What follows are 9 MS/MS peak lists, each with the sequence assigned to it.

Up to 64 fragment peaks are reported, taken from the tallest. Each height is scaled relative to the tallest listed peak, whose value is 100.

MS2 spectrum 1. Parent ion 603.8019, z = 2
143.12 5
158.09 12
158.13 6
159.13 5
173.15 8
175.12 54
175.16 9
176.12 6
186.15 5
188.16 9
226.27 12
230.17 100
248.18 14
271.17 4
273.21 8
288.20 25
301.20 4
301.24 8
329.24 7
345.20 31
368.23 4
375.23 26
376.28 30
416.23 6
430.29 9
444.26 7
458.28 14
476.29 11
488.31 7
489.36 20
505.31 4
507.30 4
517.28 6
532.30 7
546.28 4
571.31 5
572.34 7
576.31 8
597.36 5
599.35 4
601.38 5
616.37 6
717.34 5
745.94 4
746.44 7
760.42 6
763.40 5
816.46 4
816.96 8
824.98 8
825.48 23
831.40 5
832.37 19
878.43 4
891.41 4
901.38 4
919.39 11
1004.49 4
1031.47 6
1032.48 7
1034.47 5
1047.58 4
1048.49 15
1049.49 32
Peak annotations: {"175.12": "y1 +R", "288.20": "y2 +L", "345.20": "b1 +[TMT6plex]-D", "416.23": "b2 +A", "919.39": "b6", "1032.48": "b7 +L", "158.09": "y1-NH3", "271.17": "y2-NH3", "901.38": "b6-H2O", "517.28": "a3", "891.41": "a6", "230.17": "whole tag", "176.12": "y1 isotope"}
Matches:
* [TMT6plex]-DAEMNELR, 0.90
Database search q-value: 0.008
Protein: ATR-interacting protein (ATRIP, Q8WXE1)
Taxon: Homo sapiens

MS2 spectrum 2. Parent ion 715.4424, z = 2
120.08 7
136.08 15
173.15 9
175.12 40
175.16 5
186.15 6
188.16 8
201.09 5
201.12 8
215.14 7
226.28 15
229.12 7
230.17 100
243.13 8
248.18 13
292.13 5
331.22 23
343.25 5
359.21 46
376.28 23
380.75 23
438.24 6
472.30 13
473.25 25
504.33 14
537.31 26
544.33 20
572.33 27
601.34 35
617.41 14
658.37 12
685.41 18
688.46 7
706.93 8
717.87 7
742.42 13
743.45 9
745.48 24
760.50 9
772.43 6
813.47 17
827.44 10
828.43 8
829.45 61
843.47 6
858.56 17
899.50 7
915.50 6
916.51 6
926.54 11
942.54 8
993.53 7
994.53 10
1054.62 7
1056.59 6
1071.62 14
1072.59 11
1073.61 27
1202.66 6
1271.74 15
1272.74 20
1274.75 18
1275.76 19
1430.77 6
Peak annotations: {"376.28": "y1 +K[TMT6plex]", "504.33": "y2 +Q", "617.41": "y3 +L", "688.46": "y4 +A", "745.48": "y5 +G", "858.56": "y6 +L", "359.21": "b1 +[TMT6plex]-E", "473.25": "b2 +N", "572.33": "b3 +V", "685.41": "b4 +L", "742.42": "b5 +G", "813.47": "b6 +A", "926.54": "b7 +L", "1054.62": "b8 +Q", "331.22": "a1", "544.33": "a3", "706.93": "prec-NH3 2+", "230.17": "whole tag"}
Matches:
* [TMT6plex]-ENVLGALQK[TMT6plex], 0.99
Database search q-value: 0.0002
Protein: LisH domain-containing protein ARMC9 (ARMC9, Q7Z3E5)
Taxon: Homo sapiens

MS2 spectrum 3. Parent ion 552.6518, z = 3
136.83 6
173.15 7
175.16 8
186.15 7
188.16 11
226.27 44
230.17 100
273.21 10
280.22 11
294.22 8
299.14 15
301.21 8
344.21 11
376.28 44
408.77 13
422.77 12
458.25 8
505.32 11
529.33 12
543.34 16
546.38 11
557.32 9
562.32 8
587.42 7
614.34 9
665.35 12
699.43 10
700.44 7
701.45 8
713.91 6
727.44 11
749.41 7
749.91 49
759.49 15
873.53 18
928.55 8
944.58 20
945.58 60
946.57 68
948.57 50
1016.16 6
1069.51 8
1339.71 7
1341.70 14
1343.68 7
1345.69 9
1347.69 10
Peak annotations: {"376.28": "y1 +K[TMT6plex]", "505.32": "y2 +E", "665.35": "y3 +C[Carbamidomethyl]", "1069.51": "y6 +QEF", "294.22": "b1 2+ +[TMT6plex]-K[TMT6plex]", "422.77": "b3 2+ +QE", "230.17": "whole tag"}
Matches:
* [TMT6plex]-K[TMT6plex]QEFC[Carbamidomethyl]EK[TMT6plex], 0.90
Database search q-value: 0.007
Protein: Sacsin (SACS, Q9NZJ4)
Taxon: Homo sapiens

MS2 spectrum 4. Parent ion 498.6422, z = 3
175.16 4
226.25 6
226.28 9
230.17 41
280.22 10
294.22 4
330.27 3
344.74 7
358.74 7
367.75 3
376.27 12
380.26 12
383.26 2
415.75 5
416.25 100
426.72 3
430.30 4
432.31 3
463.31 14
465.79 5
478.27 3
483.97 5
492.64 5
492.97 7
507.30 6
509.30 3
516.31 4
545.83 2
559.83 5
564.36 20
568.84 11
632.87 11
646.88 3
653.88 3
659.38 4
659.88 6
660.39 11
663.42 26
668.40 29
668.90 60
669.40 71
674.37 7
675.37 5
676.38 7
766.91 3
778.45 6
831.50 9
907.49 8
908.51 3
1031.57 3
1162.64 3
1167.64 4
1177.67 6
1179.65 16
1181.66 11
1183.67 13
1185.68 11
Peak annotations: {"376.27": "y1 +K[TMT6plex]", "463.31": "y2 +S", "564.36": "y3 +T", "663.42": "y4 +V", "778.45": "y5 +D", "907.49": "y6 +E", "294.22": "b1 2+ +[TMT6plex]-K[TMT6plex]", "358.74": "b2 2+ +E", "831.50": "b3 +D", "416.25": "b3 2+", "465.79": "b4 2+ +V", "516.31": "b5 2+ +T", "559.83": "b6 2+ +S", "507.30": "b5-H2O 2+", "492.64": "prec-H2O 3+", "492.97": "prec-NH3 3+", "230.17": "whole tag"}
Matches:
* [TMT6plex]-K[TMT6plex]EDVTSK[TMT6plex], 0.99
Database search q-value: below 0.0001
Protein: Anillin (ANLN, Q9NQW6)
Taxon: Homo sapiens

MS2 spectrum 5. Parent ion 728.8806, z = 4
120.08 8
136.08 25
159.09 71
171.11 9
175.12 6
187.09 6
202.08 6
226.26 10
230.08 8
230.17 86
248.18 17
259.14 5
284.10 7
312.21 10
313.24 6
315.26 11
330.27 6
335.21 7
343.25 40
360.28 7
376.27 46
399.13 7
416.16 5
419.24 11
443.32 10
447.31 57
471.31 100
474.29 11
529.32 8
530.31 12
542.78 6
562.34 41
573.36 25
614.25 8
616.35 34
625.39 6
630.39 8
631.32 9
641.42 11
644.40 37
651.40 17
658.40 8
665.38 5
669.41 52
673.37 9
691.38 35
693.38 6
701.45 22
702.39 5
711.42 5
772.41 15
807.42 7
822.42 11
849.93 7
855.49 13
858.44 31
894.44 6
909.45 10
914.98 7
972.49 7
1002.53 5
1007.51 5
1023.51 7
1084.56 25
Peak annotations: {"376.27": "y1 +K[TMT6plex]", "447.31": "y2 +A", "562.34": "y3 +D", "691.38": "y4 +E", "822.42": "y5 +M", "909.45": "y6 +S", "772.41": "y9 2+ +K[TMT6plex]YN", "858.44": "y11 2+ +GD", "914.98": "y12 2+ +L", "972.49": "y13 2+ +D", "343.25": "b1 +[TMT6plex]-L", "471.31": "b2 +Q", "669.41": "b4 +PT", "855.49": "b5 +W", "1084.56": "b7 +ND", "1002.53": "b13 2+", "673.37": "y4-H2O", "651.40": "b4-H2O", "315.26": "a1", "443.32": "a2", "641.42": "a4", "171.11": "int. LG", "202.08": "int. NS", "230.08": "int. ND", "416.16": "int. WND", "530.31": "int. GDK[TMT6plex]", "693.38": "int. GDK[TMT6plex]Y", "136.08": "immonium Y", "159.09": "immonium W", "230.17": "whole tag"}
Matches:
* [TMT6plex]-LQPTWNDLGDK[TMT6plex]YNSMEDAK[TMT6plex], 0.99
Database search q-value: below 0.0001
Protein: Thioredoxin domain-containing protein 5 (TXNDC5, Q8NBS9)
Taxon: Homo sapiens

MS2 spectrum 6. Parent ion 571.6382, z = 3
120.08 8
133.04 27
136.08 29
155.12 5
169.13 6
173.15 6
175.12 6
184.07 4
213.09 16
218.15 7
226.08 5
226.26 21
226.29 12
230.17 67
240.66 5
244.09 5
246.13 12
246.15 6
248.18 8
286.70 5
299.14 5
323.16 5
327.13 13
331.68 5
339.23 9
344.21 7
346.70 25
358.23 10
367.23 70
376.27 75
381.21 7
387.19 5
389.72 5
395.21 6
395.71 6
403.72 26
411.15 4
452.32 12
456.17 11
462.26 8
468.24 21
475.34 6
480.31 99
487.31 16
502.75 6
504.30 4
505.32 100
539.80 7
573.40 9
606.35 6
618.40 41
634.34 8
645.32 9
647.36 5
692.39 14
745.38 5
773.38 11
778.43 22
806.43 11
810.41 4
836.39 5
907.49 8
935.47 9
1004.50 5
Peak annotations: {"376.27": "y1 +K[TMT6plex]", "505.32": "y2 +E", "618.40": "y3 +I", "778.43": "y4 +C[Carbamidomethyl]", "389.72": "y4 2+", "367.23": "b1 +[TMT6plex]-H", "480.31": "b2 +L", "240.66": "b2 2+", "692.39": "b4 +PD", "346.70": "b4 2+", "806.43": "b5 +N", "403.72": "b5 2+", "935.47": "b6 +E", "468.24": "b6 2+", "487.31": "y2-H2O", "381.21": "y4-NH3 2+", "502.75": "y6-NH3 2+", "395.21": "b5-NH3 2+", "339.23": "a1", "452.32": "a2", "213.09": "int. PD", "226.08": "int. NE-H2O", "244.09": "int. NE", "327.13": "int. PDN", "456.17": "int. PDNE", "133.04": "immonium C(cam)", "230.17": "whole tag"}
Matches:
* [TMT6plex]-HLPDNEC[Carbamidomethyl]IEK[TMT6plex], 0.99
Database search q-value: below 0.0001
Protein: Arginine--tRNA ligase, cytoplasmic (RARS1, P54136)
Taxon: Homo sapiens

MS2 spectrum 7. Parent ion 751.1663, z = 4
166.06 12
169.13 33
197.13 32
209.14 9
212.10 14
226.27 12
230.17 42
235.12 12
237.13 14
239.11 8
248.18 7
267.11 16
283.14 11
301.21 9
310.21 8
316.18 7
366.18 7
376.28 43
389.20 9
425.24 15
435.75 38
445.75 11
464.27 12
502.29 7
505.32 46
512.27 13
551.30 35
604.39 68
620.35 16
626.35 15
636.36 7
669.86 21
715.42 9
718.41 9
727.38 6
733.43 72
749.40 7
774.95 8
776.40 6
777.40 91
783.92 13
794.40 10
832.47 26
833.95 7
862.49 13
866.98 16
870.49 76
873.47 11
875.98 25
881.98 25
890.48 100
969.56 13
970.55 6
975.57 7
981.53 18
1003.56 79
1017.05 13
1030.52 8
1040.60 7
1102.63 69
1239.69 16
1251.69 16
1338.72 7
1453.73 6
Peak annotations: {"376.28": "y1 +K[TMT6plex]", "505.32": "y2 +E", "604.39": "y3 +V", "733.43": "y4 +E", "870.49": "y5 +H", "435.75": "y5 2+", "969.56": "y6 +V", "1040.60": "y7 +A", "1251.69": "y9 +PN", "626.35": "y9 2+", "1338.72": "y10 +S", "669.86": "y10 2+", "727.38": "y11 2+ +D", "783.92": "y12 2+ +L", "881.98": "y14 2+ +PV", "301.21": "b1 +[TMT6plex]-A", "464.27": "b2 +Y", "551.30": "b3 +S", "777.40": "b5 +PE", "890.48": "b6 +L", "1003.56": "b7 +I", "1102.63": "b8 +V", "1239.69": "b9 +H", "620.35": "b9 2+", "718.41": "b11 2+ +PV", "774.95": "b12 2+ +L", "832.47": "b13 2+ +D", "875.98": "b14 2+ +S", "981.53": "b16 2+ +PN", "1017.05": "b17 2+ +A", "715.42": "y4-H2O", "873.47": "y14-NH3 2+", "866.98": "b14-H2O 2+", "749.40": "a5", "862.49": "a6", "975.57": "a7", "169.13": "int. PV-CO", "197.13": "int. PV", "209.14": "int. VH-CO", "212.10": "int. PN", "235.12": "int. HP", "237.13": "int. VH", "239.11": "int. HE-CO", "267.11": "int. HE", "283.14": "int. PNA", "310.21": "int. PVL", "366.18": "int. VHE", "425.24": "int. PVLD", "512.27": "int. PVLDS", "230.17": "whole tag"}
Matches:
* [TMT6plex]-AYSPELIVHPVLDSPNAVHEVEK[TMT6plex], 0.99
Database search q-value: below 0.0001
Protein: ATP-dependent (S)-NAD(P)H-hydrate dehydratase (NAXD, Q8IW45)
Taxon: Homo sapiens

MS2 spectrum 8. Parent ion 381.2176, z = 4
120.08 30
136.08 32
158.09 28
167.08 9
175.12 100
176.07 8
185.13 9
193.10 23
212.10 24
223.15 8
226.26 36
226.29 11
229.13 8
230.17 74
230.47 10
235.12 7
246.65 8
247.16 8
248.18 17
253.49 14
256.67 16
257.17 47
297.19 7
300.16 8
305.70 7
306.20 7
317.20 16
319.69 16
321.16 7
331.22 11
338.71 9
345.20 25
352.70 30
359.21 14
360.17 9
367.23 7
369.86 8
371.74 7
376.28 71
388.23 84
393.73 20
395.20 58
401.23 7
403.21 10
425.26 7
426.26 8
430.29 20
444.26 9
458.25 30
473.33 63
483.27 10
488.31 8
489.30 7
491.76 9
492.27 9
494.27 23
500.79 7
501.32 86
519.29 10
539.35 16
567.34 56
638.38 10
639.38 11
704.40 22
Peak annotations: {"175.12": "y1 +R", "395.20": "y3 +GY", "494.27": "y4 +V", "430.29": "b2 +[TMT6plex]-SL", "567.34": "b3 +H", "704.40": "b4 +H", "352.70": "b4 2+", "401.23": "b5 2+ +P", "458.25": "b6 2+ +N", "158.09": "y1-NH3", "321.16": "y2-NH3", "539.35": "a3", "136.08": "immonium Y", "230.17": "whole tag"}
Matches:
* [TMT6plex]-SLHHPNIVGYR, 0.99
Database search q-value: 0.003
Protein: Lymphokine-activated killer T-cell-originated protein kinase (PBK, Q96KB5)
Taxon: Homo sapiens

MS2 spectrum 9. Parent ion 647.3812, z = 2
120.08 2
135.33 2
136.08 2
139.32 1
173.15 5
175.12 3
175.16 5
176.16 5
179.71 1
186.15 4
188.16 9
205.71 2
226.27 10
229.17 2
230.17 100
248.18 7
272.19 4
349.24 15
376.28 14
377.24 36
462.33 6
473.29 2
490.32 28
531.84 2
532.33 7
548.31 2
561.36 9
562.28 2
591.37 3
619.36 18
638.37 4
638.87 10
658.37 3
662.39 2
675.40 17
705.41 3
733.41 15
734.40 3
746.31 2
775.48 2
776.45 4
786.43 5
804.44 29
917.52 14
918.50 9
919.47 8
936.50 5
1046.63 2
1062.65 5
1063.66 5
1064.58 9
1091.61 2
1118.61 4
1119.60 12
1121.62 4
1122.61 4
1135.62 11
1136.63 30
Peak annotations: {"376.28": "y1 +K[TMT6plex]", "561.36": "y3 +AN", "675.40": "y4 +N", "917.52": "y6 +IE", "377.24": "b1 +[TMT6plex]-F", "490.32": "b2 +I", "619.36": "b3 +E", "733.41": "b4 +N", "804.44": "b5 +A", "473.29": "y2-NH3", "658.37": "y4-NH3", "786.43": "b5-H2O", "349.24": "a1", "462.33": "a2", "591.37": "a3", "705.41": "a4", "776.45": "a5", "638.37": "prec-H2O 2+", "638.87": "prec-NH3 2+", "120.08": "immonium F", "230.17": "whole tag"}
Matches:
* [TMT6plex]-FIENANK[TMT6plex], 0.99
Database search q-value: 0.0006
Protein: Glutamine and serine-rich protein 1 (QSER1, Q2KHR3)
Taxon: Homo sapiens

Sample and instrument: organism=Homo sapiens. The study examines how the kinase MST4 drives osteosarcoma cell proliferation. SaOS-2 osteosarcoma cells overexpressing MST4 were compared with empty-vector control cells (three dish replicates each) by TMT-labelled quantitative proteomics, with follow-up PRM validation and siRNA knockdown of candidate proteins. The sample: strain: SaOS-2; material: osteosarcoma cells; tmt mix: MST4 overexpression and empty vector control, three replicates each. Proteins were subjected to digestion with trypsin. MS2 spectra: HCD, acquired on Orbitrap Fusion.